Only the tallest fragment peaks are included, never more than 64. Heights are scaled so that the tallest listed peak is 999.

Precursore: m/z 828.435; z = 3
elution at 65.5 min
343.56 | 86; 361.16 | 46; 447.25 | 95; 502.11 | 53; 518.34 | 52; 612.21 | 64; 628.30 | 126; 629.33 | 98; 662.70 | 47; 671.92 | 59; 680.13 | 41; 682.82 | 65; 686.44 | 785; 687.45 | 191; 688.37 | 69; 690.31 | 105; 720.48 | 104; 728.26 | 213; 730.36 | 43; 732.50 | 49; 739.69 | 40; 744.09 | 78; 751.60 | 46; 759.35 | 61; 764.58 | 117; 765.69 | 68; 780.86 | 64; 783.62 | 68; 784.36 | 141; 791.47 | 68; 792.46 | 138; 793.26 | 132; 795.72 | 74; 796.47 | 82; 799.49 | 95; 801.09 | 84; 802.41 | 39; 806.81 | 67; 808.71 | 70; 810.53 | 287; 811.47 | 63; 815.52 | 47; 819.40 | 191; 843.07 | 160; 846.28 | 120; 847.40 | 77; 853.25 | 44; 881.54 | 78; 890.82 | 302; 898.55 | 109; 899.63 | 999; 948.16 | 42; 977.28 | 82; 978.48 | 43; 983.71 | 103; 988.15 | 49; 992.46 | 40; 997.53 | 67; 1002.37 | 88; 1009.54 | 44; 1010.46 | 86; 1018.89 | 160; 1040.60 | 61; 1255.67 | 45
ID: SREESADAPVDQNSVVIPAAAK(+229.16) (0.90)
PTMs: a TMT 6/10/11-plex tag on K22; Chemical formula: C102[13C]4H176N29[15N]O38; Intensity explained: 57%; Backbone bonds with an ion: 8 of 21; From protein: A-kinase anchor protein 13 (AKAP13, Q12802); Organism: Homo sapiens; Order not fixed by the main ion series: S1-E4, S5-A8, P9-S14, P18-A19, A21-K22
Annotation: 447.25 [y2]; 502.11 [b4]; 518.34 [y3]; 686.44 [y5]; 687.45 [y5 13C]; 784.36 [b15-H2O²⁺]; 799.49 [y6]; 810.53 [y14-H2O²⁺]; 819.40 [y14²⁺]; 843.07 [b16²⁺]; 846.28 [b8]; 847.40 [b8 13C]; 881.54 [y7-NH3]; 890.82 [b17-H2O²⁺ or b17-NH3²⁺]; 898.55 [y7]; 899.63 [b17²⁺]; 983.71 [b19²⁺]; 997.53 [y8]; 1010.46 [b20-NH3²⁺ or b20-H2O²⁺]; 1018.89 [b20²⁺]

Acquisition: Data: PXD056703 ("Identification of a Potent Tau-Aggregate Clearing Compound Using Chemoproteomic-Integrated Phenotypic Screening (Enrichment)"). The sample is from Homo sapiens. Chemoproteomic target identification for a tau-aggregate clearing compound: SH-SY5Y cells were treated with photoaffinity/alkyne probe compounds with or without excess competitor compound, and probe-labelled proteins were enriched and quantified by TMT multiplexing. The study aims to find the protein targets (e.g. ER thioredoxin-domain proteins) that mediate tau aggregate clearance. Sample conditions: strain: SH-SY5Y; material: cell lysate; extract: streptavidin enrichment of probe-labelled proteins. The enzyme used for digestion was trypsin. Fragment spectra were generated by CID and measured on Orbitrap Fusion Lumos. MS2 resolution: low (0.5 m/z tolerance).